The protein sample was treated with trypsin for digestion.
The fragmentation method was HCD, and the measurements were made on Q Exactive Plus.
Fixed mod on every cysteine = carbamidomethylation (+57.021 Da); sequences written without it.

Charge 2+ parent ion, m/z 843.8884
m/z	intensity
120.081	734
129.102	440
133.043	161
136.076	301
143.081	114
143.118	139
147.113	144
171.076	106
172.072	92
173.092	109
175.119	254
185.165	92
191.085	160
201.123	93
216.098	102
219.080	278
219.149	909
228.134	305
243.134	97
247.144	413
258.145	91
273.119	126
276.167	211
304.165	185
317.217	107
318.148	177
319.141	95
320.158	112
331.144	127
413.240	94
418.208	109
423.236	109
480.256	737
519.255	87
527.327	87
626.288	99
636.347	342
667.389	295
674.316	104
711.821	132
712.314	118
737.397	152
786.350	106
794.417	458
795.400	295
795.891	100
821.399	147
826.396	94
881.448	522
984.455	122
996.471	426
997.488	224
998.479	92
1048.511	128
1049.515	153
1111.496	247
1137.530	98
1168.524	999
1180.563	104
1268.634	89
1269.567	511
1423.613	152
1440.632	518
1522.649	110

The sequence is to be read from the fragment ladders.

For precursor m/z 843.8884 and charge 2+: neutral mass 1685.762 Da.

y-ion ladder, read starting at the C-terminus, from H2O plus a proton (19.018):
y1 175.119: +156.101 = R
y2 276.167: +101.048 = T
y3 423.236: +147.069 = F
y4 480.256: +57.020 = G
y 636.347: +156.091 = a mass that would fit R, or G + V
y 737.397: +101.050 = T
y 794.417: +57.020 = G
y 881.448: +87.031 = S
y 996.471: +115.023 = D
y 1111.496: +115.025 = D
y 1168.524: +57.028 = G
y 1269.567: +101.043 = T
y 1440.632: +171.065 = a mass that would fit G + N
Remainder from the last y ion to MH+: 246.14 = a mass that would fit F + V

We read the b series from the N-terminus, starting from a proton (1.007):
b2 247.144: +246.137 = a mass that would fit F + V
b3 304.165: +57.021 = G
b4 418.208: +114.043 = N
b5 519.255: +101.047 = T

Together the steps give [246.137]GNTGDDSGT[156.091]GFTR, with each open stretch written as its mass.

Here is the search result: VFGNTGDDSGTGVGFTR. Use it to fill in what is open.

VF weighs 246.137, for the gap of 246.137.
GV weighs 156.090, for the gap of 156.091.
Whole peptide: calculated 1685.765 Da, measured 1685.762.

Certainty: very strong, 99%
Assignments: 120.081 immonium F | 172.072 int. GN | 175.119 y1 | 216.098 int. NT | 219.149 a2 | 247.144 b2 | 258.145 int. TGV | 273.119 int. GNT | 276.167 y2 | 304.165 b3 | 319.141 int. FGN | 418.208 b4 | 423.236 y3 | 480.256 y4 | 519.255 b5 | 626.288 y13-H2O++ | 636.347 y6 | 711.821 y15-H2O++ | 712.314 y15-NH3++ | 737.397 y7 | 794.417 y8 | 881.448 y9 | 996.471 y10 | 1111.496 y11 | 1168.524 y12 | 1269.567 y13 | 1423.613 y15-NH3 | 1440.632 y15